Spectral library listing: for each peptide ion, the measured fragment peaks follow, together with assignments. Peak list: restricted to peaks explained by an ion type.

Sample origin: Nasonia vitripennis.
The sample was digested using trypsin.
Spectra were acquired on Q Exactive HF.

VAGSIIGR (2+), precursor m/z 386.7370
72.0813(1.000) immonium V
86.0968(0.765) immonium L/I
143.1177(0.611) a2
171.1124(0.391) b2
175.1190(0.181) y1
215.1152(0.021) y2-NH3
228.1336(0.071) b3
232.1396(0.064) y2
240.1338(0.019) internal GSI-H2O
258.1432(0.022) internal GSI
328.1968(0.063) y3-NH3
345.2245(0.130) y3
458.3084(0.092) y4
602.3610(0.578) y6
673.3975(0.204) y7
Confidence: 0.99

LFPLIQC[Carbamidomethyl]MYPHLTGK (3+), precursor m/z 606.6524
129.1018(0.175) y1-H2O
130.0857(0.085) y1-NH3
136.0754(0.385) immonium Y
147.1126(0.079) y1
183.1486(0.767) internal PL-CO
187.1440(0.211) internal LT-CO
201.1230(0.044) y4-NH3++
204.1331(0.088) y2
211.1436(0.829) internal PL
215.1387(0.046) internal LT
233.1642(1.000) a2
235.1170(0.117) internal PH
242.1488(0.118) internal IQ
261.1589(0.228) b2
305.1812(0.237) y3
324.2272(0.171) internal PLI
326.6902(0.122) y6++
348.2001(0.039) internal PHL
402.1781(0.043) internal IQC[Carbamidomethyl]
418.2643(0.151) y4
452.2842(0.102) internal PLIQ
519.9322(0.111) y13+++
520.2661(0.116) y13+++ isotope
553.7589(0.041) y9++
555.3190(0.100) y5
608.7797(0.203) y10-H2O++
609.2749(0.250) y10-NH3++
612.3154(0.190) internal PLIQC[Carbamidomethyl]
617.7843(0.043) y10++
634.3622(0.129) y6-H2O
652.3751(0.924) y6
674.3270(0.143) y11++
730.8658(0.039) y12++
743.3560(0.104) internal PLIQC[Carbamidomethyl]M
779.4011(0.209) y13++
815.4380(0.214) y7
946.4805(0.177) y8
1106.5040(0.375) y9
1217.5272(0.190) y10-NH3
1234.5601(0.193) y10
1347.6420(0.134) y11
Confidence: 0.99

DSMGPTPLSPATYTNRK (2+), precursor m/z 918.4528
129.1023(0.073) y1-H2O
136.0761(0.065) immonium Y
147.1130(0.028) y1
155.0820(0.030) internal GP
171.1129(0.069) internal PT-CO
183.1494(0.020) internal PL-CO
199.1075(0.066) internal PT
201.1215(0.021) internal LS
203.0669(0.024) b2
211.1436(0.028) internal PL
238.1190(0.053) internal GPT-H2O
256.1288(0.101) internal GPT
298.1763(0.079) internal PLS
316.0959(0.053) b3-H2O
391.1279(0.096) b4
417.2556(0.024) y3
466.2641(0.029) internal PLSPA
518.3087(0.087) y4
519.2763(0.059) y9++
571.2210(0.109) b6-H2O
589.2268(0.103) b6
624.3403(0.362) y11++
681.3713(0.072) y5
723.3876(0.121) y13++
751.9023(0.331) y14++
781.3565(0.054) b8-H2O
782.4134(0.063) y6
799.3713(0.065) b8
817.4213(0.115) y15++
853.4561(0.025) y7
860.9348(0.163) y16++
868.3931(0.059) b9-H2O
886.3928(0.117) b9
909.4489(0.228) parent-H2O++
932.4911(0.020) y8-H2O
933.4789(0.026) y8-NH3
950.5068(0.747) y8
1037.5367(0.501) y9
1150.6289(0.099) y10
1230.6398(0.027) y11-NH3
1247.6749(1.000) y11
1348.7211(0.085) y12
1445.7728(0.151) y13
1502.8049(0.068) y14
Confidence: 0.99

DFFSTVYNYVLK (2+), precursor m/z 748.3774
120.0807(0.823) immonium F
129.1021(0.096) y1-H2O
130.0862(0.054) y1-NH3
136.0752(0.088) immonium Y
147.1125(0.109) y1
173.1279(0.041) internal TV-CO
183.1124(0.042) internal TV-H2O
201.1225(0.057) internal TV
235.1070(1.000) a2
242.1849(0.023) y2-H2O
260.1961(0.124) y2
263.1021(0.615) b2
278.1127(0.081) internal YN
359.2628(0.087) y3
377.1796(0.084) internal VYN
410.1691(0.134) b3
441.1736(0.105) internal YNY
479.1912(0.035) b4-H2O
491.2695(0.026) y8-H2O++
497.2022(0.030) b4
522.3264(0.083) y4
540.2450(0.069) internal VYNY
580.2408(0.037) b5-H2O
636.3734(0.122) y5
799.4330(0.410) y6
898.5016(0.210) y7
999.5503(0.214) y8
1086.5793(0.313) y9
1233.6531(0.138) y10
Confidence: 0.99